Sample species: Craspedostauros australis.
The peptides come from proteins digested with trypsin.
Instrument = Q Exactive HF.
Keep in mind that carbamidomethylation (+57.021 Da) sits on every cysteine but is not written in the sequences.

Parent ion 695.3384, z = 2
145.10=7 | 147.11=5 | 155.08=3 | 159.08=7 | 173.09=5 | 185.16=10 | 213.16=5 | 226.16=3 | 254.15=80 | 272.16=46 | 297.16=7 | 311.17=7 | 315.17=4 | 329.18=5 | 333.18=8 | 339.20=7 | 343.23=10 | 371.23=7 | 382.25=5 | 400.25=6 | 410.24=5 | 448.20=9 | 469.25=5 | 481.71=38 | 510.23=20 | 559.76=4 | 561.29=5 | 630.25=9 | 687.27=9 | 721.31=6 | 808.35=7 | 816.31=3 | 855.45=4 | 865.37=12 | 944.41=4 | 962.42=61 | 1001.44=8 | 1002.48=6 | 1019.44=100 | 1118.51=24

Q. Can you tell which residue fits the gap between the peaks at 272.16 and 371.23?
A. The distance between the peaks is 99.07, which fits the residue mass of valine (V), 99.07.

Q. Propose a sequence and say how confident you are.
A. ASIVGPGSCIDGEK, probability 0.99

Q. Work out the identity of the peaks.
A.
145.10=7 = ? | 147.11=5 = y1 | 155.08=3 = int(GP) | 159.08=7 = b2 | 173.09=5 = ? | 185.16=10 = int(IV-CO) | 213.16=5 = int(IV) | 226.16=3 = ? | 254.15=80 = b3-H2O | 272.16=46 = b3 | 297.16=7 = ? | 311.17=7 = int(VGPG) | 315.17=4 = y3-H2O | 329.18=5 = ? | 333.18=8 = y3 | 339.20=7 = ? | 343.23=10 = a4 | 371.23=7 = b4 | 382.25=5 = ? | 400.25=6 = ? | 410.24=5 = b5-H2O | 448.20=9 = y4 | 469.25=5 = ? | 481.71=38 = y9++ | 510.23=20 = y10++ | 559.76=4 = y11++ | 561.29=5 = y5 | 630.25=9 = ? | 687.27=9 = ? | 721.31=6 = y6 | 808.35=7 = y7 | 816.31=3 = ? | 855.45=4 = ? | 865.37=12 = y8 | 944.41=4 = y9-H2O | 962.42=61 = y9 | 1001.44=8 = y10-H2O | 1002.48=6 = ? | 1019.44=100 = y10 | 1118.51=24 = y11

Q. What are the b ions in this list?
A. b2, b3 and b4.

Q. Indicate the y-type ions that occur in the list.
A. y1, y3, y4, y5, y6, y7, y8, y9, y10 and y11.

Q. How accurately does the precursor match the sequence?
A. We calculate m/z 695.3376, so the error is +1.2 ppm.